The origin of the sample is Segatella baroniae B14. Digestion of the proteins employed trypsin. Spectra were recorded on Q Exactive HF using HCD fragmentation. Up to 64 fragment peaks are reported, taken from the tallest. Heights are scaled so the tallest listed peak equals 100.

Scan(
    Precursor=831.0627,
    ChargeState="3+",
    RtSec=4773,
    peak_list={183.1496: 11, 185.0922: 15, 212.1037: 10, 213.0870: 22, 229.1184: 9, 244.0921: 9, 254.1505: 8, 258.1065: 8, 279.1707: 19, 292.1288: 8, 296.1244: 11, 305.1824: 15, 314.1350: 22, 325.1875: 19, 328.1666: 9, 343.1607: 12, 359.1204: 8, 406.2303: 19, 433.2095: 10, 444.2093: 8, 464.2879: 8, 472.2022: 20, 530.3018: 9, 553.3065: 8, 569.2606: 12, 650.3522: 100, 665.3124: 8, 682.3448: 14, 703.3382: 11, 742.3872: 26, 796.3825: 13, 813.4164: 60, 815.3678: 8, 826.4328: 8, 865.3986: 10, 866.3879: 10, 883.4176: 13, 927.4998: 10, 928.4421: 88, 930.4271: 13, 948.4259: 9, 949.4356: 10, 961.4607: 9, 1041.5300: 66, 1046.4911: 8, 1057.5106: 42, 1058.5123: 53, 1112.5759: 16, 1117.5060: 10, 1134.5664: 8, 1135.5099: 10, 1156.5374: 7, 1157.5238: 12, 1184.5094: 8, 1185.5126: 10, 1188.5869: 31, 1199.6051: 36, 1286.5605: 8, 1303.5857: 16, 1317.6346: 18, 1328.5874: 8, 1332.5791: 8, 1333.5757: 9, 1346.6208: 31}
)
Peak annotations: b2 229.1184, int NE 244.0921, int QE 258.1065, int YQ 292.1288, y3 305.1824, int PIN 325.1875, b3 343.1607, int DNE 359.1204, y4 406.2303, a4 444.2093, b4 472.2022, y5 553.3065, b5 569.2606, y6 650.3522, b6-NH3 665.3124, b6 682.3448, int PINSYQ 703.3382, b7 796.3825, y7 813.4164, b8-H2O 865.3986, b8-NH3 866.3879, b8 883.4176, y8 928.4421, y9 1041.5300, b9 1046.4911, b10-H2O 1156.5374, b10-NH3 1157.5238, y10 1188.5869, b11-NH3 1286.5605, b11 1303.5857, y11 1317.6346
Candidates:
1) IDNEPINSYQEFIDYPFTTGK - almost certain, 99%
PTMs: none
Calculated mass: 2490.1591 Da
Intensity explained: 57%
From protein: Uncharacterized protein (PBR_0373, D8DY24)
Residues: 349-369
Order not shown by the fragments: I1-D2, T19-K21